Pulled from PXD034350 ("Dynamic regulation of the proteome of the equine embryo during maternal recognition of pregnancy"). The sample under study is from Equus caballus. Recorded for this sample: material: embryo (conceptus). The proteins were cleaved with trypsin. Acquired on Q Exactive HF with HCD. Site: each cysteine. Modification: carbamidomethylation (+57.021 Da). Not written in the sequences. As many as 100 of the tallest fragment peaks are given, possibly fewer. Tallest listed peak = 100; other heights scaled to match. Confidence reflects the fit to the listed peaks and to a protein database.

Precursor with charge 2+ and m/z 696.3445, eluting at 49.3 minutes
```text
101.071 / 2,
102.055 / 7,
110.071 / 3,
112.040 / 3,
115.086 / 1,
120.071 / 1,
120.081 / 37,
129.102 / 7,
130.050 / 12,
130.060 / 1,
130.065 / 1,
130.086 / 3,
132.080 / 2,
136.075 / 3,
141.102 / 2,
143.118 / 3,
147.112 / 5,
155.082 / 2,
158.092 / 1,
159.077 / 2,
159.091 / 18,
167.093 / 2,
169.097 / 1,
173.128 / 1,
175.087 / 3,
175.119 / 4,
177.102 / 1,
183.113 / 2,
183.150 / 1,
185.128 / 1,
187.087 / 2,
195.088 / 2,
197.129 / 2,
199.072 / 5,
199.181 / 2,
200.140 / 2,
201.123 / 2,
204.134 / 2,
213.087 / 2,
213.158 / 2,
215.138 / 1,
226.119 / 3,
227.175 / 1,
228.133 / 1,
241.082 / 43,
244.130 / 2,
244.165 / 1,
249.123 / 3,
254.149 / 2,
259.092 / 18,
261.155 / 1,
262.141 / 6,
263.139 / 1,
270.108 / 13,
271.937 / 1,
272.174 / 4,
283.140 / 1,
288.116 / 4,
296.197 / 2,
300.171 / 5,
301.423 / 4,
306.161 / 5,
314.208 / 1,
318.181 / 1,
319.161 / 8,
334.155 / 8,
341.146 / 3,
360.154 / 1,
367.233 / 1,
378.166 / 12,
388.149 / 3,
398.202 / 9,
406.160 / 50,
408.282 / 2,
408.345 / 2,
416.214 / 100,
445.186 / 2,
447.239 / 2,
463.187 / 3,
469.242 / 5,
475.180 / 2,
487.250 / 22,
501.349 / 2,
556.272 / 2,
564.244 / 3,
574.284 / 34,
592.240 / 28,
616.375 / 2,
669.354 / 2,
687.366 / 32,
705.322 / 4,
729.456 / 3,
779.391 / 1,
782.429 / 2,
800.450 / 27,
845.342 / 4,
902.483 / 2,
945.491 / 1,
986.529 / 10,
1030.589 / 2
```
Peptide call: [Acetyl]-SEFWLISAPGDK
Estimated confidence: near certain, 99%
Mods: acetylation on the N-terminus | Molecular formula: C65H94N14O20 | Precursor mass error: -1.7 ppm | Explained intensity: 84% | Backbone bonds with an ion: 11 of 11 | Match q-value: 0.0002 | From protein: V-type proton ATPase subunit C (ATP6V1C2, A0A3Q2KR86) | Taxon: Equus caballus | Order taken from the database: none
Peak identities: y1 (147.112) | y2 (262.141) | y3 (319.161) | y4 (416.214) | y5 (487.250) | y6 (574.284) | y7 (687.366) | y8 (800.450) | y9 (986.529) | b1 (130.050) | b2 (259.092) | b3 (406.160) | b4 (592.240) | b5 (705.322) | y1-H2O (129.102) | y1-NH3 (130.086) | y2-H2O (244.130) | y4-H2O (398.202) | y5-H2O (469.242) | y6-H2O (556.272) | y7-H2O (669.354) | b2-H2O (241.082) | b3-H2O (388.149) | a1 (102.055) | a3 (378.166) | a4 (564.244) | int AP-CO (141.102) | int PG (155.082) | int SA (159.077) | int AP (169.097) | int IS-CO (173.128) | int IS-H2O (183.113) | int LI-CO (199.181) | int IS (201.123) | int APG (226.119) | int LI (227.175) | int PGD (270.108) | int WL-CO (272.174) | int LIS-H2O (296.197) | int WL (300.171) | int FW-CO (306.161) | int LIS (314.208) | int FW (334.155) | int APGD (341.146) | int FWL (447.239) | immonium F (120.081) | immonium W (159.091)